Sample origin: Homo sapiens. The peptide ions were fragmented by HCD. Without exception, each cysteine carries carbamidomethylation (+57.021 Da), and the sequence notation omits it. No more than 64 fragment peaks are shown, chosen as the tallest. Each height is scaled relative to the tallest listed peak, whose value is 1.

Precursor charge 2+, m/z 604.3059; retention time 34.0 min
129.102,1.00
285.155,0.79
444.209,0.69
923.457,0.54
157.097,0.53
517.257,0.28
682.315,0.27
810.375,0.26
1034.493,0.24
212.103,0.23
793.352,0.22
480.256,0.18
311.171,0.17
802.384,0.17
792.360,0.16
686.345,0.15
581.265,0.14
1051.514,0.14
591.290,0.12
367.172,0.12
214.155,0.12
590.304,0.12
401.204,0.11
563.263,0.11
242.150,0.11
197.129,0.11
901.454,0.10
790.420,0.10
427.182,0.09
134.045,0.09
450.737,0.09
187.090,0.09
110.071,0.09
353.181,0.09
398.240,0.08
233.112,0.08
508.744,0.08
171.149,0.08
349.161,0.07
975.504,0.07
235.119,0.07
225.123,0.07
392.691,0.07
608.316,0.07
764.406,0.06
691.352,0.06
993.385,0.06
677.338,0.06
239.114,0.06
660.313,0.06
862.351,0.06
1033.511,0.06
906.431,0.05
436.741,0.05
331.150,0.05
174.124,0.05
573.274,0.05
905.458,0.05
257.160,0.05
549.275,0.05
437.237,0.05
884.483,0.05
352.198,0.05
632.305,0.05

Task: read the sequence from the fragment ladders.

Charge 2+ and m/z 604.3059 put the neutral mass of the precursor at 1206.597 Da.

Series: y; read from: C-terminus; start: water plus a proton (19.018):
y1 134.045: +115.027 = D
y2 233.112: +99.067 = V
y4 444.209: +211.097 = possibly N + P (order not shown)
y5 581.265: +137.056 = H
y6 682.315: +101.050 = T
y7 810.375: +128.060 = Q
y8 923.457: +113.082 = L/I
y9 1051.514: +128.057 = Q
MH+ exceeds the last y ion by 156.09, corresponding to possibly R, or G + V (order not shown)

Stepping through the b ions from the N-terminus, beginning from a proton (1.007):
b(n) 157.097: +156.090 = possibly R, or G + V (order not shown)
b(n) 285.155: +128.058 = Q
b(n) 398.240: +113.085 = L/I
b(n) 764.406: +366.166 = unidentified residues
b(n) 975.504: +211.098 = possibly N + P (order not shown)
Interval from the last b ion to the full peptide (MH+ less H2O): 214.09 = possibly D + V (order not shown)

From these steps alone: <gap 156.090>QLQTH<gap 211.098>VD. Read L as L or I.

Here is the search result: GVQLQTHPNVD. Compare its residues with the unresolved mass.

- GV: calculated 156.090, observed 156.090
- PN: calculated 211.096, observed 211.098
Whole peptide: calculated 1206.599 Da, measured 1206.597.

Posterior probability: 0.99
Peak assignments: imm. H at 110.07, a_2 at 129.10, y_1 at 134.05, b_2 at 157.10, int PN at 212.10, int QL-CO at 214.16, y_2 at 233.11, int HP at 235.12, int TH at 239.11, int QL at 242.15, a_3 at 257.16, b_3 at 285.16, int PNV at 311.17, int HPN at 349.16, int QTH at 367.17, b_4 at 398.24, y_4-NH3 at 427.18, y_4 at 444.21, int LQTH at 480.26, y_9-H2O++ at 517.26, y_5-H2O at 563.26, y_5 at 581.27, y_6 at 682.32, b_7 at 764.41, y_7-H2O at 792.36, y_7-NH3 at 793.35, y_7 at 810.38, y_8-NH3 at 906.43, y_8 at 923.46, b_9 at 975.50, y_9-H2O at 1033.51, y_9-NH3 at 1034.49, y_9 at 1051.51